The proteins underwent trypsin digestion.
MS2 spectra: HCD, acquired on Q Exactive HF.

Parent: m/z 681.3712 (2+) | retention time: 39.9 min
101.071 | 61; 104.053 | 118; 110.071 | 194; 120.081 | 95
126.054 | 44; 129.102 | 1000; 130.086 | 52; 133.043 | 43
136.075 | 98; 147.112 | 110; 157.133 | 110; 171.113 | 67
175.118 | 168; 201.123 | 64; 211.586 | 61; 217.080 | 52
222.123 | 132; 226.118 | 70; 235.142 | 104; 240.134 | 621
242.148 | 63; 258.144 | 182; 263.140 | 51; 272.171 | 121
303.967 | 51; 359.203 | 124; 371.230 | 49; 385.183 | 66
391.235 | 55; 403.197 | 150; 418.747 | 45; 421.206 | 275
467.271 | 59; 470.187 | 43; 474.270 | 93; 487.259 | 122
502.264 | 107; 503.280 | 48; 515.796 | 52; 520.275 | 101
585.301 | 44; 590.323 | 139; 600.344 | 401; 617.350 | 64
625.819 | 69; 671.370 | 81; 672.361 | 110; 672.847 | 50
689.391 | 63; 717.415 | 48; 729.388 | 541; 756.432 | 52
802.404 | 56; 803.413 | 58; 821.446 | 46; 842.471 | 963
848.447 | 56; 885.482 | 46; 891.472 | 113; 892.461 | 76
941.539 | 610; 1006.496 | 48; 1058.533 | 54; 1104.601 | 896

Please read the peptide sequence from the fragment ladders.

Neutral mass 1360.728 Da (precursor m/z 681.3712, 2+).

y ions: C-terminus first, starting mass water plus a proton (19.018):
y1 175.118: +156.100 = R
y2 272.171: +97.053 = P
y3 359.203: +87.032 = S
y4 487.259: +128.056 = Q
y5 600.344: +113.085 = L/I
y6 729.388: +129.044 = E
y7 842.471: +113.083 = L/I
y8 941.539: +99.068 = V
y9 1104.601: +163.062 = Y
Last y ion to whole peptide (MH+): 257.13 = a gap consistent with A + W, or E + K, or R + T

b series, reading in from the N-terminus, initial value a proton (1.007):
b2 258.144: +257.137 = a gap consistent with E + K, or R + T
b3 421.206: +163.062 = Y
b4 520.275: +99.069 = V

These singly charged ions give only part of the sequence: [257.137 Da]YVLELQSPR. L is written for L/I.

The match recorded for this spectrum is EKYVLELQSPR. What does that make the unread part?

257.137 Da is EK, whose residues add up to 257.138.
Its calculated mass is 1360.735 Da, and the precursor gives 1360.728.

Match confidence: almost certain
Peak assignments: 842.47 [y7] | 1104.60 [y9] | 240.13 [b2-H2O] | 941.54 [y8] | 729.39 [y6] | 600.34 [y5] | 421.21 [b3] | 258.14 [b2] | 175.12 [y1] | 403.20 [b3-H2O] | 359.20 [y3] | 487.26 [y4] | 272.17 [y2] | 672.36 [precursor-H2O 2+] | 502.26 [b4-H2O] | 235.14 [internal YV-CO] | 520.28 [b4] | 136.08 [imm(Y)] | 242.15 [internal LQ] | 101.07 [imm(Q)] | 391.24 [internal KYV] | 263.14 [internal YV]